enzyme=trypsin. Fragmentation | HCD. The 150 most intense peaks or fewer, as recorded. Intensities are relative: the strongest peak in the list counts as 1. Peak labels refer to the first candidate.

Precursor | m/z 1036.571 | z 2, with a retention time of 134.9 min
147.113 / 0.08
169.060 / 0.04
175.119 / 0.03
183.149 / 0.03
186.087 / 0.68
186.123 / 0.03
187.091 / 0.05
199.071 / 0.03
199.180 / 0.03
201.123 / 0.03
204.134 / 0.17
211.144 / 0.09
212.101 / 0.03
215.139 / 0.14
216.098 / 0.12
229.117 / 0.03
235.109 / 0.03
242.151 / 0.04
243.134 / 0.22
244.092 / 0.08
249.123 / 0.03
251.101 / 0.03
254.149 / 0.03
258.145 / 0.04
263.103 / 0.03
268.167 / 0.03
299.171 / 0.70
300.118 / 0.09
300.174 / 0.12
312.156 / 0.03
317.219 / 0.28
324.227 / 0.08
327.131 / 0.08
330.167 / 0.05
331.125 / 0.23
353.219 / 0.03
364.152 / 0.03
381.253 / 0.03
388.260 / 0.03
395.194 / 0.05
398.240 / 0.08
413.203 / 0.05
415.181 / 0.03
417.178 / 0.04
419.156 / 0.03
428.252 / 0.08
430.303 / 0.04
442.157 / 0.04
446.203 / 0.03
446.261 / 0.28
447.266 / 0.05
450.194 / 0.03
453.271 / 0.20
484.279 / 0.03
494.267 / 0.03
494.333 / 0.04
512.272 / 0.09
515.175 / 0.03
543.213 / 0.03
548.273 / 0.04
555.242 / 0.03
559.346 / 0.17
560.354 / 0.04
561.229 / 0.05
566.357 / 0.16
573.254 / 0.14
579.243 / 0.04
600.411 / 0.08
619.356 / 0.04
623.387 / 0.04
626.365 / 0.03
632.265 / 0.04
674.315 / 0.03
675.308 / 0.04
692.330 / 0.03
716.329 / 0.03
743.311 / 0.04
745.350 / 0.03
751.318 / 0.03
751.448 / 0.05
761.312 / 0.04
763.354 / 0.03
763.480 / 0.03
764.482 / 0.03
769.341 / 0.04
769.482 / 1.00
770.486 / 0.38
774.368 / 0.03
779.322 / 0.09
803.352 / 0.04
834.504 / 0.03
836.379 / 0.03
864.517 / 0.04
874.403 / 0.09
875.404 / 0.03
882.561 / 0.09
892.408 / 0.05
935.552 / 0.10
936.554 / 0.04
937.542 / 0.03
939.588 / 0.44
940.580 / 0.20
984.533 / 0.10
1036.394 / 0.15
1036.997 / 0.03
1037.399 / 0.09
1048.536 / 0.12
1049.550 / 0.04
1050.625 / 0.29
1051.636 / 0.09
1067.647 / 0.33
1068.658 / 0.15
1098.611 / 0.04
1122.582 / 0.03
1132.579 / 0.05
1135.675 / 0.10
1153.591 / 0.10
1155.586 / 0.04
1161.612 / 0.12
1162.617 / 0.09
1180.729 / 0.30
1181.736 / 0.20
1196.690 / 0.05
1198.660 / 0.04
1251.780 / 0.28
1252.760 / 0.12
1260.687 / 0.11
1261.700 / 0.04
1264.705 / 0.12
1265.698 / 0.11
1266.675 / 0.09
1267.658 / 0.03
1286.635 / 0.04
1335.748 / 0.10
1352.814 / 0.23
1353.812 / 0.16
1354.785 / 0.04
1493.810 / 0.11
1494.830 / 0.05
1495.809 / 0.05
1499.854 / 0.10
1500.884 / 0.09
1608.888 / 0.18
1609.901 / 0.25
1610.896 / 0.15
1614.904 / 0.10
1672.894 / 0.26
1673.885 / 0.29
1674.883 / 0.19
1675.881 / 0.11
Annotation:
147.113	y1
183.149	internal-LP-CO
186.087	internal-QG
186.123	y2-H2O
187.091	internal-QG M+1
204.134	y2
211.144	internal-LP
215.139	a2
216.098	internal-SQ
235.109	internal-DF-CO
242.151	internal-IQ
243.134	b2
244.092	internal-QD
249.123	internal-FT
263.103	internal-DF
268.167	internal-GLP
299.171	internal-IQG
300.174	internal-IQG M+1
312.156	b3-H2O
317.219	y3
324.227	internal-LPL
330.167	b3
331.125	internal-SQD
364.152	internal-DFT
428.252	y4-H2O
446.261	y4
447.266	y4 M+1
453.271	internal-PLIE
555.242	b5-H2O
559.346	y5
560.354	y5 M+1
566.357	internal-PLIEL
573.254	b5
769.482	y7
770.486	y7 M+1
803.352	b7-H2O
874.403	b8-H2O
875.404	b8-H2O M+1
882.561	y8
892.408	b8
939.588	y9
1050.625	y10-NH3
1051.636	y10-NH3 M+1
1067.647	y10
1068.658	y10 M+1
1180.729	y11
1181.736	y11 M+1
1286.635	b12-NH3
1352.814	y13
1353.812	y13 M+1
1614.904	y15
Best hit: IESQDFTAIQGLPLIELGK
Reliability: 99%
Calculated monoisotopic mass: 2071.1201 Da | Taxon: Bdellovibrio bacteriovorus | Precursor neutral mass: 2071.127 Da | Residues the ladder does not order: I1-E2, T7-A8, P13-L14
Apparently also in the isolation window: ADIDYGTAESLTAYGIIGLK, 2+, precursor 1036.04. Ions: b4 415.181, y4 430.303, y6 600.411, y8 834.504, y9 935.552, y11 1135.675, y13 1335.748